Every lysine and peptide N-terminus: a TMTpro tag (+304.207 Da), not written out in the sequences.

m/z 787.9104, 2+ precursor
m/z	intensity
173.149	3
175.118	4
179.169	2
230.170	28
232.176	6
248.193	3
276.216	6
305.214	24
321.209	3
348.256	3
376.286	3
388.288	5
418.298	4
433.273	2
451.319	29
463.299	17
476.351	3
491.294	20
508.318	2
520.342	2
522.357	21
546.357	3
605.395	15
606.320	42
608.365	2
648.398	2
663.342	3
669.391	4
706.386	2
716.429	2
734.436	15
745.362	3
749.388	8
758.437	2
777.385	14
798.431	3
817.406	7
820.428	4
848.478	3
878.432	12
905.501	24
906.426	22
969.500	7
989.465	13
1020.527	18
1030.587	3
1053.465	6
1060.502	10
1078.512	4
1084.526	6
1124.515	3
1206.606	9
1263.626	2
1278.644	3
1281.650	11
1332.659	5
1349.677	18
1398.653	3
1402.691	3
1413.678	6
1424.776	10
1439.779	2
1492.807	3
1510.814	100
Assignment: WDGNEM[Oxidation]AK
Confidence in the match: 99%
Mods: oxidation on M6 | Chemical formula: C56[13C]14H109N13[15N]4O21S | Protein: BRISC and BRCA1-A complex member 2 (Babam2, Q8K3W0) | Location: 353-360 | Organism: Mus musculus | Observed mass: 1573.806 Da | Residues whose order the peaks leave open: none
Peak assignments: y1 +K 451.319; y2 +A 522.357; y3 +M[Oxidation] 669.391; y4 +E 798.431; y6 +GN 969.500; y7 +D 1084.526; b1 +W 491.294; b2 +D 606.320; b3 +G 663.342; b4 +N 777.385; b5 +E 906.426; b6 +M[Oxidation] 1053.465; y3-CH4SO 605.395; y4-CH4SO 734.436; y5-CH4SO 848.478; y6-CH4SO 905.501; y7-CH4SO 1020.527; b6-CH4SO 989.465; b7-CH4SO 1060.502; a1 463.299; a4 749.388; a5 878.432; intact tag 305.214

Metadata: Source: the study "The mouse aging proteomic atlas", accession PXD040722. Derived from Mus musculus. The sample: strain: C57BL/6J; genotype: wild type; mixed in run: ages 6, 15, 24 and 30 months. The digest was prepared with trypsin. The measurements were made on Orbitrap Fusion Lumos.